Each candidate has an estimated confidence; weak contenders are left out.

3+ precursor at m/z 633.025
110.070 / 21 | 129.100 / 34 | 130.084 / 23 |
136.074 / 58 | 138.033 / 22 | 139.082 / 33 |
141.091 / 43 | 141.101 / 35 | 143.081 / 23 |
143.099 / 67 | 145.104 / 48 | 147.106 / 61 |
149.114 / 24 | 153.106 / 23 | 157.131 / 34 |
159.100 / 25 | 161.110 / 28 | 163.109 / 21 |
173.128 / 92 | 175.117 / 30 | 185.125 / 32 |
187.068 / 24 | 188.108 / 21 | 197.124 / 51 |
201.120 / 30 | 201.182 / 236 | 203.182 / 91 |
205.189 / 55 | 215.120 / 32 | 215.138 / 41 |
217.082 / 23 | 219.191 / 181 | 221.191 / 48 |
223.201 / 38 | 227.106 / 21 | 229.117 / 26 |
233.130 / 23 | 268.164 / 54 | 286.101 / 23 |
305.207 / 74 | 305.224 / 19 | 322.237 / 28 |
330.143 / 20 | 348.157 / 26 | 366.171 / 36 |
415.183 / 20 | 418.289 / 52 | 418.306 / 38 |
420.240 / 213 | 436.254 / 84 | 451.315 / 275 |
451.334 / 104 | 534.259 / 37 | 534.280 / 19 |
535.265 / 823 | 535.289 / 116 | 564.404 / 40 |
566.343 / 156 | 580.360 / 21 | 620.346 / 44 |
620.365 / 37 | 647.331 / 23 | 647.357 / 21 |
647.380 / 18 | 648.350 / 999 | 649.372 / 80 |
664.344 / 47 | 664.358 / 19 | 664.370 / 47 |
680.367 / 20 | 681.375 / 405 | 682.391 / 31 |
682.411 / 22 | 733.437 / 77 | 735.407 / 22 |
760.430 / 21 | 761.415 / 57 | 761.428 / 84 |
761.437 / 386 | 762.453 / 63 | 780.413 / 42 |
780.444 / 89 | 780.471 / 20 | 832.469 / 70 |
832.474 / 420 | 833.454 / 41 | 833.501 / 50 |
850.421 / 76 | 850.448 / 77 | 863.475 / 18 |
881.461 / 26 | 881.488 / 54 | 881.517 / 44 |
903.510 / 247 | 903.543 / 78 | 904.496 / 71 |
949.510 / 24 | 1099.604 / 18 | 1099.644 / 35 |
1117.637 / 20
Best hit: [+304.2054]-DDLIAALTVN[+0.9840]DK[+304.2054]
Reliability: high, 99%
Modified residues: an iTRAQ 8-plex tag on the N-terminus, deamidation on N10 and an iTRAQ 8-plex tag on K12
Formula: C69[13C]14H141N19[15N]2O28
Measured neutral mass: 1896.053 Da
Order not fixed by the main ion series: none
Assignments: internal-AA 143.081; internal-LT 215.138; internal-DL 229.117; b1 420.240; y1 451.315; b2 535.265; y2 566.343; a3 620.365; b3 648.350; y3-NH3 664.344; y3 681.375; a4 733.437; b4 761.437; y4 780.444; b5 832.469; y5-H2O 863.475; y5 881.488; b6 903.510; b8-H2O 1099.644; b8 1117.637

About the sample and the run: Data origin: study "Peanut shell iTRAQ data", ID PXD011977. This sample is of Arachis hypogaea origin. Recorded for this sample: run type: fraction series; material: shell; extract: high-pH reversed-phase peptide fraction; itraq channels: mixed treatment conditions. The protease here was trypsin. The mass spectrometer used for acquisition was TripleTOF 5600.